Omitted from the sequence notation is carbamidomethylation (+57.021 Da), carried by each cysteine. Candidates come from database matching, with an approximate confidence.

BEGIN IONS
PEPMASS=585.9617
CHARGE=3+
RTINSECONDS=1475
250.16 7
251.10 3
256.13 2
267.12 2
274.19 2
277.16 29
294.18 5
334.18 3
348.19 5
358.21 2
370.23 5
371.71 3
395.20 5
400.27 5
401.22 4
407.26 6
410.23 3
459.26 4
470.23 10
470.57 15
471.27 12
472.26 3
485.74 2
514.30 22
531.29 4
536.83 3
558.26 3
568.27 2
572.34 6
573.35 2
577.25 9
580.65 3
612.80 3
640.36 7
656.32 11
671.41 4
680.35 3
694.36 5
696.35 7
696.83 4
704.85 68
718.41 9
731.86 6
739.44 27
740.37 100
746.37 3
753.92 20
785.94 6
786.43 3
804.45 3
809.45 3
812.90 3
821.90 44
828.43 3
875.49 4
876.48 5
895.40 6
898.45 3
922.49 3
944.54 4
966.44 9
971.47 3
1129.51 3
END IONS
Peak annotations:
* 401.22 = y3
* 514.30 = y4
* 612.80 = y9++
* 656.32 = y10++
* 704.85 = y11++
* 470.23 = y11+++
* 740.37 = y12++
* 821.90 = y13++
* 277.16 = b2
* 348.19 = b3
* 731.86 = y12-NH3++
* 251.10 = int SY
* 256.13 = int APS
* 470.57 = y11+++ isotope
Possible sequences:
1. IYAPSYFREDLPER [confident]
PTMs: none | Molecular formula: C81H118N20O24 | Error: +0.3 ppm | Matched intensity: 56% | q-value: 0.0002 | Protein match: Serine/threonine protein kinase (MXAN_5116, Q1D253) | Neutral mass: 1754.863 Da

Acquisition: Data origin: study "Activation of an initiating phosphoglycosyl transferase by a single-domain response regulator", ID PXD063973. Biological source: Myxococcus xanthus DK 1622. Sample details: strain: DK1622 background; material: cells. Digested with trypsin. Instrument: Orbitrap Exploris 480 (fragmentation by HCD).